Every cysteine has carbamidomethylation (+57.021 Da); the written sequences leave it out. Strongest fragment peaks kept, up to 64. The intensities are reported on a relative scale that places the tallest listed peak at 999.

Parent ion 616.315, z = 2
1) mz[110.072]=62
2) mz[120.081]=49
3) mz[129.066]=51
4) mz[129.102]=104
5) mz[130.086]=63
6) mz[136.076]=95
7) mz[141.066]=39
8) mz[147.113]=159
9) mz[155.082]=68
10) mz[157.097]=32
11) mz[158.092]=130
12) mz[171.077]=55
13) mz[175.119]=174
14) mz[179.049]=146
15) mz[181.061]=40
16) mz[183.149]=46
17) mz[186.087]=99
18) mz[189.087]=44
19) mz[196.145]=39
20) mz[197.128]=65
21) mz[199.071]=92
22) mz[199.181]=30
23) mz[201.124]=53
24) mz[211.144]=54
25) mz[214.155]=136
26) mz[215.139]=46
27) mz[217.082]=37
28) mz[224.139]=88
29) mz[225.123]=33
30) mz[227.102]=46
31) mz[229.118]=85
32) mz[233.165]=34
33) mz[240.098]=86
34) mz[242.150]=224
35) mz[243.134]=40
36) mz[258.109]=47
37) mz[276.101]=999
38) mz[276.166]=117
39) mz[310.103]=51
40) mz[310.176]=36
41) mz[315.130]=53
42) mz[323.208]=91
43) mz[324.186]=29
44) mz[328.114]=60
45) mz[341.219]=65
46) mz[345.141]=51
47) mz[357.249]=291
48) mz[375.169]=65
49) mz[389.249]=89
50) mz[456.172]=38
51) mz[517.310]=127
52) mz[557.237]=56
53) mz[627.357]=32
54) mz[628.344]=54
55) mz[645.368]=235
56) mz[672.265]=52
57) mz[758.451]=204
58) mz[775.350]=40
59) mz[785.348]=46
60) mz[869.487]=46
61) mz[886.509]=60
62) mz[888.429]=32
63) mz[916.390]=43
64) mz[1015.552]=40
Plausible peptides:
  ESEQLQQLTR: 0.99
Calculated monoisotopic mass: 1230.6204 Da
Bond coverage: 8 of 9
Precursor neutral mass: 1230.615 Da
Order taken from the database: E1-S2
Matched peaks: {"158.092": "y1-NH3", "175.119": "y1", "189.087": "a2", "199.071": "b2-H2O", "217.082": "b2", "276.166": "y2", "328.114": "b3-H2O", "345.141": "int. SEQ", "389.249": "y3", "456.172": "b4-H2O", "517.310": "y4", "627.357": "y5-H2O", "628.344": "y5-NH3", "645.368": "y5", "758.451": "y6", "869.487": "y7-NH3", "886.509": "y7", "1015.552": "y8"}

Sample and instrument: The study's record names Spodoptera frugiperda and Trichoplusia ni. Digestion enzyme: trypsin. Fragment peaks have been charge-reduced to 1+ wherever their charge could be determined.